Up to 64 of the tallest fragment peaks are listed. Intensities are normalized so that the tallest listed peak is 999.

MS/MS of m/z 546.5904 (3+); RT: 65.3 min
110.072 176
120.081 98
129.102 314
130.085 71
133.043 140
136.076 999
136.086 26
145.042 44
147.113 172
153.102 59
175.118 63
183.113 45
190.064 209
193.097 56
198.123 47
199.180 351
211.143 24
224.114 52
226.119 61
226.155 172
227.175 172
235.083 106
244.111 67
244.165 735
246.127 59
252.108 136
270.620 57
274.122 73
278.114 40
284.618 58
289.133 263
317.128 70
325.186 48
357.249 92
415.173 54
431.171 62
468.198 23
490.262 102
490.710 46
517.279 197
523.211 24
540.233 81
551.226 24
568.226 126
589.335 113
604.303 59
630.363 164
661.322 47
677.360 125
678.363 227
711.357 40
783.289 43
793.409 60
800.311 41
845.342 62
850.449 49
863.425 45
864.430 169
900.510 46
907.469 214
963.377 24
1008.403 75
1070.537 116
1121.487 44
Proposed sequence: [+57.0215]-C[+57.0215]VNHYGGYLC[+57.0215]LPK
Certainty: 0.75
Precursor neutral mass: 1636.749 Da
Interpreted peaks: y(1) = 147.11 | y(2) = 244.17 | y(3) = 357.25 | y(4) = 517.28 | y(5) = 630.36 | y(7) = 850.45 | y(8) = 907.47 | y(9) = 1070.54 | y(10)++ = 604.30 | y(11)++ = 661.32 | b(2) = 317.13 | b(3) = 431.17 | b(4) = 568.23 | b(4)++ = 284.62 | b(7) = 845.34 | b(8) = 1008.40 | b(9) = 1121.49 | y(1)-H2O = 129.10 | y(1)-NH3 = 130.09 | y(2)-H2O = 226.16 | a(1) = 190.06 | a(2) = 289.13 | a(4) = 540.23 | internal-LP = 211.14 | internal-NH-CO = 224.11 | internal-LC[+57.0215]-CO = 246.13 | internal-NH = 252.11 | internal-LC[+57.0215] = 274.12 | internal-YGG = 278.11 | internal-NHY = 415.17 | imm. H = 110.07 | imm. C(cam) = 133.04 | imm. Y = 136.08

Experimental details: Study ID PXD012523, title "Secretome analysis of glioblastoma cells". This one is from Homo sapiens. Conditions of this sample: strain: LN308 glioblastoma cell line; material: conditioned medium (secretome); medium: serum-free DMEM; extract: ethanol-precipitated proteins, tryptic digest. Proteins were cut into peptides with trypsin. Instrument and fragmentation method: Q Exactive, HCD.